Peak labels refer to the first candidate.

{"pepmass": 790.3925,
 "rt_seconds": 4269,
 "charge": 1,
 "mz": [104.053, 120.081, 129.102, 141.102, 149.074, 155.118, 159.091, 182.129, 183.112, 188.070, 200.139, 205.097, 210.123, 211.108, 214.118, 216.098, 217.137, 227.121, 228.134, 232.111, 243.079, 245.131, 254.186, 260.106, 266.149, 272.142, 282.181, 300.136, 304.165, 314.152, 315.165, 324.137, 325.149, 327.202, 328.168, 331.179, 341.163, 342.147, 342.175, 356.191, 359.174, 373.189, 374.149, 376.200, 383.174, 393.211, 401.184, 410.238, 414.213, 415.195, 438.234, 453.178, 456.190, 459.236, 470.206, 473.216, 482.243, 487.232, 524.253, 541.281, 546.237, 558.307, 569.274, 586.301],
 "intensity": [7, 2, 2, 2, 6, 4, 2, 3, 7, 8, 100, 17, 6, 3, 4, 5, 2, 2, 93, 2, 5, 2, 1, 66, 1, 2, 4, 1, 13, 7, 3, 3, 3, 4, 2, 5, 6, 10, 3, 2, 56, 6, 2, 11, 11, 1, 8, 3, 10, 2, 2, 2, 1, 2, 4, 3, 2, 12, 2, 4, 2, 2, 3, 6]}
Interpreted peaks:
  205.097 y1 +W
  228.134 b3 +GGL
  359.174 b4 +M
  473.216 b5 +N
  586.301 b6 +I
  414.213 y3-18
  546.237 y4-17
  341.163 b4-18
  456.190 b5-17
  569.274 b6-17
  200.139 a3
  331.179 a4
  558.307 a6
  217.137 internal LM-28
  245.131 internal LM
  104.053 imm M
  159.091 imm W
Hits:
1. GGLMNIW [medium, 80%]
Precursor neutral mass: 789.385 Da

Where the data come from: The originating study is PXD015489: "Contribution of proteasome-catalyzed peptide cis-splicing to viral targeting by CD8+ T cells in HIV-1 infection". Species of origin: Homo sapiens. Undigested sample; no protease applied. MS instrument: Orbitrap Fusion Lumos.